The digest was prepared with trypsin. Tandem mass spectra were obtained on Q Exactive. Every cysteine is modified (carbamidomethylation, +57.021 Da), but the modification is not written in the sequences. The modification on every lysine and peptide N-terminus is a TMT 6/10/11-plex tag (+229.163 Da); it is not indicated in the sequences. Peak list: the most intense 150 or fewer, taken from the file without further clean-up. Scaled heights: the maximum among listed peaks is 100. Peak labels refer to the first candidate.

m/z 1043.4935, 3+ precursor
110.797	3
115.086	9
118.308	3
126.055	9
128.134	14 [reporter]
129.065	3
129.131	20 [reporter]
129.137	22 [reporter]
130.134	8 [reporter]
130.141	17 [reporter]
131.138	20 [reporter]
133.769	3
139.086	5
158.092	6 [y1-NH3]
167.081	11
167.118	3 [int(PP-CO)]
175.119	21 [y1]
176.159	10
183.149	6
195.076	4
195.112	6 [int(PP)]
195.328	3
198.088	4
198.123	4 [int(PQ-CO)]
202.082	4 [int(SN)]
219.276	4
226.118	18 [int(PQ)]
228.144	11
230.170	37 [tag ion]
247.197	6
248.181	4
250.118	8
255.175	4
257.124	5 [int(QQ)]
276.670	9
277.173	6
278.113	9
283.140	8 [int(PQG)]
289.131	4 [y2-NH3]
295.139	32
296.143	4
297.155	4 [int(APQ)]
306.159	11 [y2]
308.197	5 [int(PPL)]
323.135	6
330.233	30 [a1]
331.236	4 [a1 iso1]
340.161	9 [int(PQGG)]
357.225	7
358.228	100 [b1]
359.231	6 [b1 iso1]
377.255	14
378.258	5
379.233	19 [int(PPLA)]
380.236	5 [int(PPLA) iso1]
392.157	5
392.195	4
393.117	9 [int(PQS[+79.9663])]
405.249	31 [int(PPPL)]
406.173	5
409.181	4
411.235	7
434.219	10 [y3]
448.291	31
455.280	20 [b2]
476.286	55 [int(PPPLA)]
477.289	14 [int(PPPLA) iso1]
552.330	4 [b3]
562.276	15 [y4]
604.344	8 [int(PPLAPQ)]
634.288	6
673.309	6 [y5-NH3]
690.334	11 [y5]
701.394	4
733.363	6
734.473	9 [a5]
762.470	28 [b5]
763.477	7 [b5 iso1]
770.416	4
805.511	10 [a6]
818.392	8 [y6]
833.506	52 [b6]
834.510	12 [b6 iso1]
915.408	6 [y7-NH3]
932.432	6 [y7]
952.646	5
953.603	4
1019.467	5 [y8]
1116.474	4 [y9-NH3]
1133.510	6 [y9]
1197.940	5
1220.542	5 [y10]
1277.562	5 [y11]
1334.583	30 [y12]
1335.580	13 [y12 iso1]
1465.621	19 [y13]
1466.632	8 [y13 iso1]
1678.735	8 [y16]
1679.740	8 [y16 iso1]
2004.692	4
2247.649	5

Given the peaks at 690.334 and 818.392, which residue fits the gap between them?
The spacing of 128.058 matches glutamine (Q), whose residue mass is 128.059.

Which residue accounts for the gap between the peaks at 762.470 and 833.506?
Peak-to-peak difference 71.036; matches alanine (A), residue mass 71.037.

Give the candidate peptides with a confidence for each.
QPPPLAPQS[+79.9663]PQGGVMGGSNSNQQQQMR 99%

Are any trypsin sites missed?
None were missed.

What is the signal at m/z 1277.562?
At m/z 1277.562 the ion is y11, which denotes the last 11 residues (GSNSNQQQQMR), charge 1+.

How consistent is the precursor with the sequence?
+1.8 ppm, based on a calculated m/z of 1043.4917.

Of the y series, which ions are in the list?
y1, y2, y3, y4, y5, y6, y7, y8, y9, y10, y11, y12, y13 and y16.